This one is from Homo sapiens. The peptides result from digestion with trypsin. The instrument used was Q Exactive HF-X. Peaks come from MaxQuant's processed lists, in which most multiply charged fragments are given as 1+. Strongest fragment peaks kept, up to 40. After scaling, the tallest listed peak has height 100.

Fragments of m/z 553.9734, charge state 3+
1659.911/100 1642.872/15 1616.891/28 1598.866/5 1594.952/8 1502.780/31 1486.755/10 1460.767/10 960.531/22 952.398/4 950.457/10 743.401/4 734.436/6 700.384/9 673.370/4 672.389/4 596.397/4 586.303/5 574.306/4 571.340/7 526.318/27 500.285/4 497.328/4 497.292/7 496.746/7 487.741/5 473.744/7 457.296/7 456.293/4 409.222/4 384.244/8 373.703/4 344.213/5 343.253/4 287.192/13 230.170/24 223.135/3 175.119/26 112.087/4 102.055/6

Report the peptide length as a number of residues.
10 residues.

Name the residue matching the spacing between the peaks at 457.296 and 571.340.
The spacing comes out at 114.044. That corresponds to asparagine (N), residue mass 114.043.

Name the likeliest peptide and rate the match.
1. [TMT6plex]-NLNEPESK[TMT6plex]DR (prob. 0.99)

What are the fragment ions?
175.119 y1+; 734.436 y4+; 960.531 y6+; 344.213 b1+; 457.296 b2+; 571.340 b3+; 700.384 b4+; 743.401 b9++; 672.389 a4+; 1659.911 parent+; 102.055 immonium E; 112.087 immonium R-NH3; 230.170 intact tag

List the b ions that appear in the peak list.
b1, b2, b3, b4 and b9.

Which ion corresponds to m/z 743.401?
The ion b9++ accounts for m/z 743.401: the first 9 residues (NLNEPESKD), charge 2+.